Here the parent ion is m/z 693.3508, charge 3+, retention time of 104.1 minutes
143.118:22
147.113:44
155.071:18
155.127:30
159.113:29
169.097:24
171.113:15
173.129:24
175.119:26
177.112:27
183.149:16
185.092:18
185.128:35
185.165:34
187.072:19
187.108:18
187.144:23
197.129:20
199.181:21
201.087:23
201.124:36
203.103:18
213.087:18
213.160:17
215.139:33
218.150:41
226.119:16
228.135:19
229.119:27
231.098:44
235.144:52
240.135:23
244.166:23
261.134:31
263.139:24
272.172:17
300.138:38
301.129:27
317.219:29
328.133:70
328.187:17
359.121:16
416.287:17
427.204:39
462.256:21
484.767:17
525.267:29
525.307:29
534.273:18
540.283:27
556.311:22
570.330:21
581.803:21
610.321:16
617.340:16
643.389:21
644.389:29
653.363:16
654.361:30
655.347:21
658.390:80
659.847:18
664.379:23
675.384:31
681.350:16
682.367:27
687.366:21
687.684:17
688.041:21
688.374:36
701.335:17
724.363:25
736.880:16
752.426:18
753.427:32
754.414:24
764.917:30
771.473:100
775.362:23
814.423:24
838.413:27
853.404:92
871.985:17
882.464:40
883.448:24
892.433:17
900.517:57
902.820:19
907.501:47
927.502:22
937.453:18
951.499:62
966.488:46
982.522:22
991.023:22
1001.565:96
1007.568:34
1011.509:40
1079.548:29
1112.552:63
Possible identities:
1. R(+10)VDQTNELTEEVEQLEK(+8) - very strong
Mods: a heavy SILAC label on R1 and a heavy SILAC label on K17
Monoisotopic mass: 2077.0294 Da
Precursor mass error: +0.6 ppm
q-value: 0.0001
Observed mass: 2077.031 Da
Residues the ladder does not order: R1-T5, Q14-E16
Explained peaks: 155.127 -> y1; 427.204 -> b7 2+; 525.267 -> b9-H2O 2+; 525.307 -> y4; 534.273 -> b9 2+; 610.321 -> b5; 654.361 -> y5; 687.684 -> precursor-NH3 3+; 724.363 -> b6; 753.427 -> y6; 853.404 -> b7; 882.464 -> y7; 966.488 -> b8; 1011.509 -> y8; 1112.552 -> y9

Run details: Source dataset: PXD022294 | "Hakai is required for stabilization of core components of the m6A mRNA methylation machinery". This sample is of Drosophila melanogaster origin. Experimental condition: strain: S2R+; material: cells; silac mix: Hakai knockdown (heavy) vs lacZ control knockdown (light), forward. The peptides result from digestion with trypsin. How were the spectra acquired? On Q Exactive Plus, using HCD.